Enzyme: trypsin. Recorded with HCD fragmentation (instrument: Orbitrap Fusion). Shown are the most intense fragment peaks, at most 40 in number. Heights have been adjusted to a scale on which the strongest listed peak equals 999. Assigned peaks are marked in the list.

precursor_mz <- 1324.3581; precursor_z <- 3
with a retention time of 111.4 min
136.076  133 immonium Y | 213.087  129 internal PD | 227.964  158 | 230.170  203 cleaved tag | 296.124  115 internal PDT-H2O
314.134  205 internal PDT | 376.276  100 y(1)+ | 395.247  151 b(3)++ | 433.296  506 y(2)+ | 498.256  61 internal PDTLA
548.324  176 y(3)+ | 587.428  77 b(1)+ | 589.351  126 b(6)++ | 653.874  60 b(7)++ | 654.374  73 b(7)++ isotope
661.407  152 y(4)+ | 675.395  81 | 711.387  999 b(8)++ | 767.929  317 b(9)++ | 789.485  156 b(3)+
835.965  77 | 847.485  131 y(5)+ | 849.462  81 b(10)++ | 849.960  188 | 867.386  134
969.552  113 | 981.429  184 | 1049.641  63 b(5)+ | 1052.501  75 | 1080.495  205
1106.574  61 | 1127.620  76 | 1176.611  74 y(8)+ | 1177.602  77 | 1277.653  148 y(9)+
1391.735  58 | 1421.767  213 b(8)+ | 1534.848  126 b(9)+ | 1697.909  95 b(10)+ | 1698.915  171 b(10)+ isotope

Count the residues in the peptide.
Residues: 29.

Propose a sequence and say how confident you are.
(+229.16)-K(+229.16)SDLFQEDLYPDTLAEDAAITAEEWIDGK(+229.16) 0.99

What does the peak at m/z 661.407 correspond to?
Peak at m/z 661.407, assigned y(4)+: the last 4 residues (IDGK), charge 1+.

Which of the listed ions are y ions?
y1, y2, y3, y4, y5, y8 and y9.